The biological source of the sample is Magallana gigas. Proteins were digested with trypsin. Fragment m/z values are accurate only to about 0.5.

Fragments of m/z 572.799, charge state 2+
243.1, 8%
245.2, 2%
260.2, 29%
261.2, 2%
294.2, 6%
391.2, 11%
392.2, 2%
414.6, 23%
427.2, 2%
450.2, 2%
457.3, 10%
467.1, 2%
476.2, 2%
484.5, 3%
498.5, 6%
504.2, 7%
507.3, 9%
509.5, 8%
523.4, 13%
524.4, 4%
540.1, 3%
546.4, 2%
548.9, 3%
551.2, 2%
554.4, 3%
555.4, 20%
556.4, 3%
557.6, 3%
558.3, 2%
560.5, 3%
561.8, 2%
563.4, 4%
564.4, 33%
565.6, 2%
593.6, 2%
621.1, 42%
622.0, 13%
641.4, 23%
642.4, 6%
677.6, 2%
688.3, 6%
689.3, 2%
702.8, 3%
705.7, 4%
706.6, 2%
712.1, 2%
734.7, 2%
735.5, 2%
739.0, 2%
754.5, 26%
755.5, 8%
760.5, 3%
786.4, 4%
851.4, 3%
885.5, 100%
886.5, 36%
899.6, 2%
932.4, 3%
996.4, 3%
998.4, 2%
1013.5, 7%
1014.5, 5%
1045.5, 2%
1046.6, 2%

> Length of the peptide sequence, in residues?
Residues: 9.

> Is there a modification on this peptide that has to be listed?
No, none to report.

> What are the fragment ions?
294.2 [y2 +FK], 457.3 [y3 +Y], 641.4 [y5 +AL], 754.5 [y6 +L], 885.5 [y7 +M], 1013.5 [y8 +Q], 507.3 [y8++], 260.2 [b2 +MQ], 391.2 [b3 +M], 504.2 [b4 +L], 688.3 [b6 +AL], 851.4 [b7 +Y], 998.4 [b8 +F], 243.1 [b2-NH3], 558.3 [b5-NH3], 476.2 [a4], 392.2 [b3 isotope], 642.4 [y5 isotope], 689.3 [b6 isotope], 755.5 [y6 isotope], 886.5 [y7 isotope], 1014.5 [y8 isotope]

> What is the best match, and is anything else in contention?
MQMLALYFK, 0.99

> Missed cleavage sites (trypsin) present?
None present.